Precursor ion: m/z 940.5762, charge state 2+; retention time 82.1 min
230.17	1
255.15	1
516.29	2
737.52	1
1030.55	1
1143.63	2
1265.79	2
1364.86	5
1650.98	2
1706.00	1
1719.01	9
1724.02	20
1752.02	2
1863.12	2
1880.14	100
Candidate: (tmtpro)-K(tmtpro)LAVNMVPFPR, probability 0.90
Chemical formula: C75[13C]14H148N18[15N]4O19S
Error: +0.8 ppm
Explained intensity: 76%
Backbone bonds with an ion: 4 of 10
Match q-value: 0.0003
Residues the ladder does not order: A3-M6, P8-R11
Assignments: [(516.29, "y4"), (1030.55, "y9"), (1143.63, "y10"), (737.52, "b1"), (1265.79, "b6"), (1364.86, "b7"), (255.15, "y2-NH3"), (1880.14, "p")]

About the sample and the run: The analysed material came from Rattus norvegicus. The sample: material: hippocampus; time: young adult (8 weeks old at start); tmt mix: ethanol gavage and water gavage rats; fraction: 4. Protease for the digest: trypsin. Recorded on Q Exactive HF.